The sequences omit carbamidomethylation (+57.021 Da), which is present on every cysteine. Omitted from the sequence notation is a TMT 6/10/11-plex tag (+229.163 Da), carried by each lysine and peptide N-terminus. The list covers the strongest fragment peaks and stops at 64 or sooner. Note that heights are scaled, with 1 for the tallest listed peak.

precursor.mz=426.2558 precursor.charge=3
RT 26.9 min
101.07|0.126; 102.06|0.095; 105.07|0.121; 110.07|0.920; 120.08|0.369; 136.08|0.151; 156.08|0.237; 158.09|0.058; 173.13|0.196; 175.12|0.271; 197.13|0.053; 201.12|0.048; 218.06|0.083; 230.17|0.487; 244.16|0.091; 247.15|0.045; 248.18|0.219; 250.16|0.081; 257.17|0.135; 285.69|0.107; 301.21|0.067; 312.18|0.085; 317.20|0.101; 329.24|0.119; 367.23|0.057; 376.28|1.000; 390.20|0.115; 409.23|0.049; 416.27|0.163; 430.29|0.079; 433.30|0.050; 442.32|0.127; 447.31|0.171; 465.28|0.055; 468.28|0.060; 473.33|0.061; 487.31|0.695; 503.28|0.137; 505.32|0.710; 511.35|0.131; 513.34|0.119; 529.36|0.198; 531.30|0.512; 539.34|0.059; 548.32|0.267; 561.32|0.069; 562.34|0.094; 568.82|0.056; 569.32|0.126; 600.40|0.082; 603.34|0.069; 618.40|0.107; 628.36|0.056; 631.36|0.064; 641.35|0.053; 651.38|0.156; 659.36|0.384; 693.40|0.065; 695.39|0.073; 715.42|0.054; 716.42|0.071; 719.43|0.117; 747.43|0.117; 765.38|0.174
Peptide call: SVDQLEK 98%
Formula: C50[13C]8H99N11[15N]2O18
Theoretical neutral mass: 1275.7440 Da
Matched intensity: 41%
Backbone bonds with an ion: 6 of 6
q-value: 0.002
Protein match: RNA cytidine acetyltransferase (Nat10, A6HNS0)
Taxon: Rattus norvegicus
Peak identities:
y1	376.28
y2	505.32
y3	618.40
b1	317.20
b2	416.27
b3	531.30
b4	659.36
y2-H2O	487.31
y2-H2O++	244.16
b4-H2O	641.35
a4	631.36
Q immonium	101.07
E immonium	102.06
tag ion	230.17

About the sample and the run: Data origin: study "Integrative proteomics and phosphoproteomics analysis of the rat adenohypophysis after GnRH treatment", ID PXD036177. The material is from Rattus norvegicus. Recorded for this sample: material: adenohypophysis; multiplexed conditions: negative control and GnRH (gonadorelin) treated. The protease used was trypsin. MS instrument: Q Exactive HF | fragmentation: HCD.